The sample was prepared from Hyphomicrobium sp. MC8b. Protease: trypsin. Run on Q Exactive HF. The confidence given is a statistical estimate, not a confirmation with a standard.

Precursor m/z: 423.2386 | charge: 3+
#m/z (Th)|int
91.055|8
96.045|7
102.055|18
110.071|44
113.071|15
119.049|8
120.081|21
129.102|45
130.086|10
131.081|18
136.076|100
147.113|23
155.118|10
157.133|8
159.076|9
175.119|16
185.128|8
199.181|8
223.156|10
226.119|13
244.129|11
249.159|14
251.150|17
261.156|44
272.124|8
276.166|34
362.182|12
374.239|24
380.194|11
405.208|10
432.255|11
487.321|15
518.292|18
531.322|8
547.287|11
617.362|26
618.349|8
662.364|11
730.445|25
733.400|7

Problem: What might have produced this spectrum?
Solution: {"KFAAEAYILNK": "99%"}

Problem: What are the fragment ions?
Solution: 102.055 (imm(E)), 120.081 (imm(F)), 129.102 (y1-H2O), 130.086 (y1-NH3), 131.081 (y2 2+), 136.076 (imm(Y)), 147.113 (y1), 244.129 (y2-NH3), 261.156 (y2), 272.124 (AAE internal), 374.239 (y3), 487.321 (y4), 547.287 (b5)

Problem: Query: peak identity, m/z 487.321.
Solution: The identity of the m/z 487.321 peak is y4: the last 4 residues (ILNK), charge 1+.

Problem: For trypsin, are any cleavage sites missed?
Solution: The chain stayed uncut after K1, which makes 1.

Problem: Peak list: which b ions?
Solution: b5.

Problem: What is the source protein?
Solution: Elongation factor Tu (tuf, A0A1I7ND00, Hyphomicrobium facile), residues 312 to 322.